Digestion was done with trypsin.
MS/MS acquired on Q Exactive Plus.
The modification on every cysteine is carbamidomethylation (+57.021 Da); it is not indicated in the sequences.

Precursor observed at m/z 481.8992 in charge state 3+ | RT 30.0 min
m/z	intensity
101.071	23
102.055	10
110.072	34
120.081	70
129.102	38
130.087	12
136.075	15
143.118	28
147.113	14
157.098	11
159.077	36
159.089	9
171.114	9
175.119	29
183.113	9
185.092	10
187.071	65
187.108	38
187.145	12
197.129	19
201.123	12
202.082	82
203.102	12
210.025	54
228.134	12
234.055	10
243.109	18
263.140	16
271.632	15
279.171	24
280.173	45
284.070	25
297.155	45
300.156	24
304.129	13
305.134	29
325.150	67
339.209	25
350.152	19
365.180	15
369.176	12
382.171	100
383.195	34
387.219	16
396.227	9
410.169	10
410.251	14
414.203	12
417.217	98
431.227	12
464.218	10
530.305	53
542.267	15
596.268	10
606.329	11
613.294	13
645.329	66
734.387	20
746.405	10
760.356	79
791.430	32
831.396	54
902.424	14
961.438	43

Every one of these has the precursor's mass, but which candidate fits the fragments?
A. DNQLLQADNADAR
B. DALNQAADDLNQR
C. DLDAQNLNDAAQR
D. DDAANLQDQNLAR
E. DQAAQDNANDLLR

DALNQAADDLNQR, option B. Tally of matched b and y ions: 1 for A, 11 for B, 1 for C, 1 for D and 1 for E.

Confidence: confident, 99%
Peaks accounted for: {"Imm-Q": 101.071, "a2": 159.077, "y1": 175.119, "b2": 187.071, "b3": 300.156, "b4": 414.203, "y3": 417.217, "y4": 530.305, "b6-NH3": 596.268, "b6": 613.294, "y5": 645.329, "y6": 760.356, "y7": 831.396, "y8": 902.424}